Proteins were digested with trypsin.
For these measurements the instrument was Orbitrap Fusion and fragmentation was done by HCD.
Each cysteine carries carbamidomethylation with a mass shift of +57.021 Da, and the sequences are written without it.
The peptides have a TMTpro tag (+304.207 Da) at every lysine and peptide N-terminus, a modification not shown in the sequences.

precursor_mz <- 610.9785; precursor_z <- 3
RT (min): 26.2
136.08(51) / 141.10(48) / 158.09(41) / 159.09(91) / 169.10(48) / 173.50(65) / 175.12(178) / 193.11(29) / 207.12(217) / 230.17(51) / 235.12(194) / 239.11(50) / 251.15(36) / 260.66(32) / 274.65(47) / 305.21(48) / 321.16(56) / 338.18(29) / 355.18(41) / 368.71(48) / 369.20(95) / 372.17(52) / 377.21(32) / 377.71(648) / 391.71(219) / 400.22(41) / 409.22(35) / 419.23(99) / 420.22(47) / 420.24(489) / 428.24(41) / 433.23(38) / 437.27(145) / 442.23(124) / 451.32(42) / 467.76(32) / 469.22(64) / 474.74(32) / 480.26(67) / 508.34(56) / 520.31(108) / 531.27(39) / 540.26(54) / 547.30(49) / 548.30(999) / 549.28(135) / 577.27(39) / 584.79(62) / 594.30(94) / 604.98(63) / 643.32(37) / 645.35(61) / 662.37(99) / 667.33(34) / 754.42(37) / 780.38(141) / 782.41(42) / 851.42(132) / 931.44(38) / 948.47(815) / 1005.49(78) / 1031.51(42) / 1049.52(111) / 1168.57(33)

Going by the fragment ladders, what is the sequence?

The precursor, m/z 610.9785 with charge state 3+, has neutral mass 1829.914 Da.

The y ladder begins at 19.018 (water plus a proton) and is read from the C-terminus:
y1 175.12: +156.10 = R
y2 338.18: +163.06 = Y
y3 409.22: +71.04 = A
y4 480.26: +71.04 = A
y5 594.30: +114.04 = N
y6 780.38: +186.08 = W
y7 851.42: +71.04 = A
y8 948.47: +97.05 = P
y9 1049.52: +101.05 = T
Remainder from the last y ion to MH+: 781.40 = a gap that this step does not resolve

b fragments, read from the N-terminus, starting with one proton (1.007):
b1 420.24: +419.23 = D with the terminal +304.21
b2 548.30: +128.06 = Q
b3 645.35: +97.05 = P
b4 782.41: +137.06 = H

The peptide assignment is DQPHTPAWNAAYR, for which the calculated mass is 1829.913 Da.

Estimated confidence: 99%
Ion assignments:
- 136.08: Imm-Y
- 141.10: internal PA-CO
- 158.09: y1-NH3
- 159.09: Imm-W
- 169.10: internal PA
- 175.12: y1
- 207.12: internal PH-CO
- 235.12: internal PH
- 239.11: internal HT
- 305.21: whole tag
- 321.16: y2-NH3
- 338.18: y2
- 355.18: internal PAW
- 372.17: internal AWN
- 391.71: b4²⁺
- 409.22: y3
- 420.24: b1
- 433.23: b5-H2O²⁺
- 442.23: b5²⁺
- 469.22: internal PAWN
- 474.74: y8²⁺
- 480.26: y4
- 520.31: a2
- 531.27: b2-NH3
- 540.26: internal PAWNA
- 548.30: b2
- 577.27: y5-NH3
- 584.79: y10-H2O²⁺
- 594.30: y5
- 604.98: p-H2O³⁺
- 645.35: b3
- 667.33: b9-H2O²⁺
- 754.42: a4
- 780.38: y6
- 782.41: b4
- 851.42: y7
- 931.44: y8-NH3
- 948.47: y8
- 1031.51: y9-H2O
- 1049.52: y9
- 1168.57: y10-H2O